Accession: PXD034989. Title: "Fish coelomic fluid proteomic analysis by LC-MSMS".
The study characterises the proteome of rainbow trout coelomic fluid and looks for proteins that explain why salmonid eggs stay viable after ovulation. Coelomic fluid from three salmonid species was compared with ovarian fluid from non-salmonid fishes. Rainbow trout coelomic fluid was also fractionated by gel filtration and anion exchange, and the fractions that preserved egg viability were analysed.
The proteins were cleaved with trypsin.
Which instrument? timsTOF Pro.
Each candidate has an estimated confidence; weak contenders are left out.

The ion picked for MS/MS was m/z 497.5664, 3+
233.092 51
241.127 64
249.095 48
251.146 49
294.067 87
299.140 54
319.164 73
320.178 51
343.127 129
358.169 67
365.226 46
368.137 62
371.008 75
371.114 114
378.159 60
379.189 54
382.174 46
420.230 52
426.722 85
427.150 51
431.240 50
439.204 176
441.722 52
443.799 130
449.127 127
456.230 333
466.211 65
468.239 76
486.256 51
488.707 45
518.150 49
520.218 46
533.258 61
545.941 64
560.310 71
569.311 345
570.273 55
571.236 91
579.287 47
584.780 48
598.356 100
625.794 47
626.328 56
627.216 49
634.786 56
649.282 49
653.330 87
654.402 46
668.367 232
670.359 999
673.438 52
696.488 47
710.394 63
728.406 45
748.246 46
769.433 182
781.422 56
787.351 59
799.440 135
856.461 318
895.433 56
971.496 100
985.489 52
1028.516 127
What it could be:
1. SVM[Oxidation]EGDSVTLHSGR (prob. 99%)
Precursor mass error: -3.8 ppm | Intensity explained: 47% | Bond coverage: 8 of 13 | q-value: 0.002
Peak labels: y6 = 670.359, y5 = 569.311, y4 = 456.230, y8 = 856.461, y7 = 769.433, y4-NH3 = 439.204, y10 = 1028.516, y9 = 971.496, b6-CH4SO = 571.236, y6-NH3 = 653.330, y11-H2O^2 = 570.273, y8-NH3^2 = 420.230, y9^2 = 486.256, y11^2 = 579.287